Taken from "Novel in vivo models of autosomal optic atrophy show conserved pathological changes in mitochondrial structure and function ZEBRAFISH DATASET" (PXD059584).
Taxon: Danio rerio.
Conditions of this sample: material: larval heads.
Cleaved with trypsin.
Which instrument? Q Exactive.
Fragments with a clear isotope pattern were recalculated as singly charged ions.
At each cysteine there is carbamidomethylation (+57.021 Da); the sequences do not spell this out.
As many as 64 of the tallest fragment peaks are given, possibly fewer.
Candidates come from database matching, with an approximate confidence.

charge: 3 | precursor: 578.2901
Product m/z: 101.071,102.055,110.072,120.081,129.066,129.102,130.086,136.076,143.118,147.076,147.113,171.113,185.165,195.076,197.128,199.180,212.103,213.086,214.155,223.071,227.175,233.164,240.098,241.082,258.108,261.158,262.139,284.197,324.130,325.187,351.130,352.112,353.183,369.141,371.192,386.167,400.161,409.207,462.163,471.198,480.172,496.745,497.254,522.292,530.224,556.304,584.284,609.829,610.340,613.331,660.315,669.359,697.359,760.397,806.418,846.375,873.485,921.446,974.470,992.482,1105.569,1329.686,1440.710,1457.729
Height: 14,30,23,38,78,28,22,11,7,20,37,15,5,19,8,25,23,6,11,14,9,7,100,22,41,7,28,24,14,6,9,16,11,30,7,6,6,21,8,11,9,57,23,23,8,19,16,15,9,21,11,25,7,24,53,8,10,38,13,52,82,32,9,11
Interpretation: EQEQLIADHFLFDK [very strong]
Precursor error: +1.0 ppm
Matched intensity: 67%
Observed mass: 1731.848 Da
Residues the ladder does not order: E1-Q2, E3-Q4
Fragment matches:
imm. Q 101.07
a1 102.06
imm. H 110.07
imm. F 120.08
y1-H2O 129.10
y1-NH3 130.09
y1 147.11
internal LI-CO 199.18
internal LI 227.18
internal FL-CO 233.16
b2-H2O 240.10
b2-NH3 241.08
b2 258.11
internal FL 261.16
y2 262.14
internal ADH 324.13
internal EQL-H2O 353.18
b3-H2O 369.14
internal EQL 371.19
internal QEQ 386.17
internal DHF 400.16
y3 409.21
internal ADHF 471.20
y8²⁺ 496.75
y4 522.29
y10²⁺ 609.83
y5 669.36
y6 806.42
y7 921.45
y8-H2O 974.47
y8 992.48
y9 1105.57
y11-NH3 1329.69
y12-H2O 1457.73